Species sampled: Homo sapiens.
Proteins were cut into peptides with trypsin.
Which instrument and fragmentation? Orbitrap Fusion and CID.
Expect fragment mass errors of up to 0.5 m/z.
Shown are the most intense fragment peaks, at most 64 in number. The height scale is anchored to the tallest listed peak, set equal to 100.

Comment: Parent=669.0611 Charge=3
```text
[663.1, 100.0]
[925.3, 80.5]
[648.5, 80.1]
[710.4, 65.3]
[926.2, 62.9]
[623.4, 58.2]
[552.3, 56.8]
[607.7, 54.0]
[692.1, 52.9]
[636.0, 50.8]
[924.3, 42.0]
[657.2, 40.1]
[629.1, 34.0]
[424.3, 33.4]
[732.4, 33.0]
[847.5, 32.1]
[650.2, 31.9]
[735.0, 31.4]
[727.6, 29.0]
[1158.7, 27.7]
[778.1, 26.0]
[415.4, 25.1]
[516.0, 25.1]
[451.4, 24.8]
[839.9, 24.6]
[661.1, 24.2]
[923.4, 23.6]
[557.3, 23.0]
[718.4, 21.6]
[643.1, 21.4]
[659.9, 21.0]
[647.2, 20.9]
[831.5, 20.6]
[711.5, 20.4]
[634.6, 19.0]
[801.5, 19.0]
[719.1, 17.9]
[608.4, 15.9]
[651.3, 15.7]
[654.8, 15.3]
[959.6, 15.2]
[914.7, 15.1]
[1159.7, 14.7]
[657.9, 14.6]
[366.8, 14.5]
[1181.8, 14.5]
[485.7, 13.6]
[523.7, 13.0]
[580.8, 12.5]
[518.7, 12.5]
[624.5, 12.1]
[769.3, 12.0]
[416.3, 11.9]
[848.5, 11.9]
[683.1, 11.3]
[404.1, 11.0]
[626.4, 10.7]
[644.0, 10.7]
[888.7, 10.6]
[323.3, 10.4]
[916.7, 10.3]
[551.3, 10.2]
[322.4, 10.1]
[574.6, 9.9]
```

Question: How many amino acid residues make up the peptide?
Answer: A total of 14 residues.

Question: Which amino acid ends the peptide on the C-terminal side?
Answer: The residue is lysine (K).

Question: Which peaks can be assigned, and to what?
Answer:
y1: 451.4
y2: 552.3
y3: 623.4
y4: 710.4
y5: 847.5
y5^2: 424.3
y7^2: 523.7
y13^2: 801.5
b5: 732.4
b6: 831.5
b7: 959.6
b8^2: 516.0
b9: 1158.7
b10^2: 648.5
b11^2: 692.1
b12^2: 727.6
b13^2: 778.1
b12-18^2: 718.4
p-18^3: 663.1
y3+i: 624.5
y4+i: 711.5
y5+i: 848.5
b9+i: 1159.7

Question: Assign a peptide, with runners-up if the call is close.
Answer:
1. [+304.2071]-VVSAAVQAQHSATK[+304.2071], very strong

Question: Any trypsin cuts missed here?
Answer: The peptide contains none.